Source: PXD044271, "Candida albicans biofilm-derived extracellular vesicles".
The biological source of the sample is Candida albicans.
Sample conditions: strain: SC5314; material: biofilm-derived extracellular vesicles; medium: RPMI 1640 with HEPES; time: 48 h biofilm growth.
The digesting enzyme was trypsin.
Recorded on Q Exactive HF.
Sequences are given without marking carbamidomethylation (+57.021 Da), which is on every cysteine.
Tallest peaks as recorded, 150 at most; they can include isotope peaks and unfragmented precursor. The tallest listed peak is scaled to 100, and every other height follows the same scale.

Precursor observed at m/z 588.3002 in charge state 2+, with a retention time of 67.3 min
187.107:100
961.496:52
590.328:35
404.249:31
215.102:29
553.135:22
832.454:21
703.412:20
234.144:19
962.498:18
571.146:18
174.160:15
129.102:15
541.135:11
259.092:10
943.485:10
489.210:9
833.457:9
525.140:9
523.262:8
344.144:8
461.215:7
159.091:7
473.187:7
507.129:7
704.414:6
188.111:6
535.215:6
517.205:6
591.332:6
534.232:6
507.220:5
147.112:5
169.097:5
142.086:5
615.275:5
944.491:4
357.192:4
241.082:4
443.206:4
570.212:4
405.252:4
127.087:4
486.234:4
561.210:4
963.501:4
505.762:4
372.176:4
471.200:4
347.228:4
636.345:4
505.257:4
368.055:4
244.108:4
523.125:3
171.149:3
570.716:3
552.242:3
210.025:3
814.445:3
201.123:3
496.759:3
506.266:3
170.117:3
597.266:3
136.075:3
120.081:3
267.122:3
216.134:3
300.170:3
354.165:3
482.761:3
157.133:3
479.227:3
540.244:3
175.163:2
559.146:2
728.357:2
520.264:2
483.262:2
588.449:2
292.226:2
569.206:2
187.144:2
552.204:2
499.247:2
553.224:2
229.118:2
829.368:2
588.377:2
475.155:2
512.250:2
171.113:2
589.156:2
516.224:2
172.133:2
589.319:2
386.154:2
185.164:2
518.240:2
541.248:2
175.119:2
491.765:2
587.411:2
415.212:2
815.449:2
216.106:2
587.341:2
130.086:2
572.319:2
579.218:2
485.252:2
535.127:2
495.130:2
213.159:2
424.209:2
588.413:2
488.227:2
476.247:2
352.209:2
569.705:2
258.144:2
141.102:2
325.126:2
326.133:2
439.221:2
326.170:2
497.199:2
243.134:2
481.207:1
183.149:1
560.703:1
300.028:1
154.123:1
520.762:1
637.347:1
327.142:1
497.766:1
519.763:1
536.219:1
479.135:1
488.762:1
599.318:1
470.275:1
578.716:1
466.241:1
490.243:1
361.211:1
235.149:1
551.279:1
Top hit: DVEELWGISK, probability 0.99
Mods: none; Calculated monoisotopic mass: 1174.5870 Da; Error: -1.0 ppm; Intensity explained: 59%; Bonds covered: 8 of 9; From protein: Asm3p (ASM3, Q5ABD3); Protein positions: 185-194; Species: Candida albicans; Observed mass: 1174.586 Da; Order taken from the database: D1-V2
Peak annotations:
129.10 y1-H2O
130.09 y1-NH3
147.11 y1
159.09 W immonium
171.11 int. GI
187.11 a2
188.11 a2 M+1
201.12 int. IS
215.10 b2
216.11 b2 M+1
216.13 y2-H2O
229.12 int. VE
234.14 y2
235.15 y2 M+1
241.08 int. EE-H2O
243.13 int. EL
244.11 int. WG
258.14 int. GIS
259.09 int. EE
300.17 int. LW
326.13 b3-H2O
344.14 b3
347.23 y3
352.21 y6^2
354.17 int. EEL-H2O
357.19 int. LWG
372.18 int. EEL
404.25 y4
405.25 y4 M+1
470.28 int. LWGI
473.19 b4
486.23 int. ELWG
572.32 y5-H2O
590.33 y5
591.33 y5 M+1
703.41 y6
704.41 y6 M+1
814.45 y7-H2O
815.45 y7-H2O M+1
829.37 b7
832.45 y7
833.46 y7 M+1
943.49 y8-H2O
944.49 y8-H2O M+1
961.50 y8
962.50 y8 M+1
963.50 y8 M+2